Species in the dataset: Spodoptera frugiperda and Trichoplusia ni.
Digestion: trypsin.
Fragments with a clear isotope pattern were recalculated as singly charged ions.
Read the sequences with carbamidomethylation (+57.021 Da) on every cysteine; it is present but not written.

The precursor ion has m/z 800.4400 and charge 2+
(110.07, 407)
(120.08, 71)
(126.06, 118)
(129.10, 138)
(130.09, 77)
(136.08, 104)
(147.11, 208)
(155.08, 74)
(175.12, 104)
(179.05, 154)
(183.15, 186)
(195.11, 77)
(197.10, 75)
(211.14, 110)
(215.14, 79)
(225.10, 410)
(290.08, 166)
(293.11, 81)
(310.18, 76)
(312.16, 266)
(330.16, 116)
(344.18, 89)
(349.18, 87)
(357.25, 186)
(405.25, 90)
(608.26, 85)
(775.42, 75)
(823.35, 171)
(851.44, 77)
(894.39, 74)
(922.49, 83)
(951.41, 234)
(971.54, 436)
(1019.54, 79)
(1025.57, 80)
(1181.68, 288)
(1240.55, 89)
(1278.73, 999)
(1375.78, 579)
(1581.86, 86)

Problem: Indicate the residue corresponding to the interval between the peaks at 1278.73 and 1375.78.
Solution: The gap amounts to 97.05; the matching residue is proline (P) at residue mass 97.05.

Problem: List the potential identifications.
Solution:
1) HSPPPLPVTTSEPIK (prob. 99%)

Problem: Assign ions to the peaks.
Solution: y12 = 1278.73; y13 = 1375.78; y9 = 971.54; b2 = 225.10; H immonium = 110.07; y11 = 1181.68; y1 = 147.11; PL-28 internal = 183.15; y3 = 357.25; y1-18 = 129.10; PL internal = 211.14; PPPL internal = 405.25; y1-17 = 130.09; PP internal = 195.11; a2 = 197.10; y7 = 775.42